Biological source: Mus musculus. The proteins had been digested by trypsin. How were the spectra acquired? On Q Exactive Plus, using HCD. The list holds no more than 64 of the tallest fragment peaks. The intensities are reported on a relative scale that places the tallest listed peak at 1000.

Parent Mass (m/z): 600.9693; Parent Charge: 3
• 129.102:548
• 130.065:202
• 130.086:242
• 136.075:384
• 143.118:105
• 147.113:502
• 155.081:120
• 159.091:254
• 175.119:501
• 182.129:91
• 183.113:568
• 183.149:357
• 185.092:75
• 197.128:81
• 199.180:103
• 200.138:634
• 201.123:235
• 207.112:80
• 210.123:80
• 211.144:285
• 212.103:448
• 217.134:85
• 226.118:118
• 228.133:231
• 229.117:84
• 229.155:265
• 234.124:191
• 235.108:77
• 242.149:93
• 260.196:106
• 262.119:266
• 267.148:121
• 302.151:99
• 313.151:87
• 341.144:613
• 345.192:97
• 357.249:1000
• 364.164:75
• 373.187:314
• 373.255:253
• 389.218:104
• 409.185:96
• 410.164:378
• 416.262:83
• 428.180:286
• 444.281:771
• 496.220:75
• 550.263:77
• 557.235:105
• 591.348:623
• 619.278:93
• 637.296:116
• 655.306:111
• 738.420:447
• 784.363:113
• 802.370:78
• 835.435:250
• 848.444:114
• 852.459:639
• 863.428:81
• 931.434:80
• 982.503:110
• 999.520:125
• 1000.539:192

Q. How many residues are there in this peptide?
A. The peptide has 15 residues.

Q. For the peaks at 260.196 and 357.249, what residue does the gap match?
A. With a residue mass of 97.053, proline (P) matches the gap of 97.053.

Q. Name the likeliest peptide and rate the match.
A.
#1 QVPNESFFNFFSPLK: 99%

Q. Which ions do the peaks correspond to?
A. y1-H2O+ at 129.102 | y1-NH3+ at 130.086 | y1+ at 147.113 | internal PL-CO at 183.149 | internal SP at 185.092 | internal VP at 197.128 | a2+ at 200.138 | internal SF-CO at 207.112 | b2-H2O+ at 210.123 | internal PL at 211.144 | internal PN at 212.103 | b2+ at 228.133 | internal FN-CO at 234.124 | internal SF at 235.108 | y2+ at 260.196 | internal FN at 262.119 | internal PNE at 341.144 | y3+ at 357.249 | internal FFN at 409.185 | internal PNES at 428.180 | y4+ at 444.281 | internal SFFN at 496.220 | b5-H2O+ at 550.263 | y5+ at 591.348 | b6-H2O+ at 637.296 | b6+ at 655.306 | y6+ at 738.420 | b7-H2O+ at 784.363 | b7+ at 802.370 | y7-NH3+ at 835.435 | y7+ at 852.459 | b8-H2O+ at 931.434 | y8-NH3+ at 982.503 | y8+ at 999.520